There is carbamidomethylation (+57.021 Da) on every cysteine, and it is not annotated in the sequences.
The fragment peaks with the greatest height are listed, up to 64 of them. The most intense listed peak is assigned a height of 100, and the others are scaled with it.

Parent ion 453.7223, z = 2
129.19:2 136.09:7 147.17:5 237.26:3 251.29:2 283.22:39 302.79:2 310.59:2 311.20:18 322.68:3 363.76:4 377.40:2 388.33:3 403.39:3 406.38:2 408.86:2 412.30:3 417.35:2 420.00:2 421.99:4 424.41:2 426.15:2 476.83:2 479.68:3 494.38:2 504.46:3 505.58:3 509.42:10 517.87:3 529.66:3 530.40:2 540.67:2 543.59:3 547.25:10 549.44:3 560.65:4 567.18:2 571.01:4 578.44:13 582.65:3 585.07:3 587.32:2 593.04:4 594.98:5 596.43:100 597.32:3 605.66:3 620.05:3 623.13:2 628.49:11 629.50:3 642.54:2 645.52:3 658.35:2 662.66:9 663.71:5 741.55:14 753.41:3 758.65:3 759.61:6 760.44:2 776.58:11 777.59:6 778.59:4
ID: FYTGAGYK
Reliability: 0.85
Also possible: none of these (0.15)
Modifications: none
Calculated mass: 905.4283 Da
Mass error: +1.9 ppm
Backbone bonds with an ion: 3 of 7
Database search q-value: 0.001
From protein: V-type proton ATPase subunit a (ATP6V0A4, E1BGJ7)
Measured neutral mass: 905.430 Da
Stretches of unproven order: F1-Y2, G4-Y7
Identified fragments:
* 129.19 = y1-H2O
* 136.09 = immonium Y
* 147.17 = y1
* 283.22 = a2
* 311.20 = b2
* 412.30 = b3
* 578.44 = y6-H2O
* 596.43 = y6
* 741.55 = y7-H2O

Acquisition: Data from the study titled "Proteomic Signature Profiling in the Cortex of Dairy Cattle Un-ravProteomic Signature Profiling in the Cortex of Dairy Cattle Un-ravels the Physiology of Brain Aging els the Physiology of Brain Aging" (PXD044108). Sample from Bos taurus. The protease here was trypsin. These are CID spectra acquired on LTQ Orbitrap. Fragment tolerance: 0.5 m/z.